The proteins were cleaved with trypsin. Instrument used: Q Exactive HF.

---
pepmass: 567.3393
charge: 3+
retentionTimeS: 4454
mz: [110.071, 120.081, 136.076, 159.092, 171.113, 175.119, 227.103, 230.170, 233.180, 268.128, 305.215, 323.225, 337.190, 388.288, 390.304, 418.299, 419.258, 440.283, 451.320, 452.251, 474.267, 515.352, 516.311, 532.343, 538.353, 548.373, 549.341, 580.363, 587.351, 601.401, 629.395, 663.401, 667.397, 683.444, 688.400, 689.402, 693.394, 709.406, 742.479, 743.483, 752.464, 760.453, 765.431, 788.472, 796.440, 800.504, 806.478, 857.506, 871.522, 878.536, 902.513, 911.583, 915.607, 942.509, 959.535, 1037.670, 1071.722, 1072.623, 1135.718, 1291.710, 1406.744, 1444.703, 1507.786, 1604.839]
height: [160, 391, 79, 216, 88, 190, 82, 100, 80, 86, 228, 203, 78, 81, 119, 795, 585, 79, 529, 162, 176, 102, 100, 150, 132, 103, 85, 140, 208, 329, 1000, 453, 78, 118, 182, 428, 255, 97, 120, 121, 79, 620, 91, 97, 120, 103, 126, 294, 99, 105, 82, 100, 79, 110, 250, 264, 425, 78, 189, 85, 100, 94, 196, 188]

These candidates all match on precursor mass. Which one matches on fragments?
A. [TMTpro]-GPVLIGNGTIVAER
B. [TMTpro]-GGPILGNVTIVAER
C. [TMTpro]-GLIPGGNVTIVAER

Candidate B. Matches (b and y ions) = 4 for A, 8 for B and 5 for C.

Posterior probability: 99%
Peak assignments:
y(1)	175.119
intact tag	305.215
b(2)	419.258
y(4)	474.267
b(3)	516.311
y(5)	587.351
a(4)	601.401
b(4)	629.395
y(6)	688.400
b(5)	742.479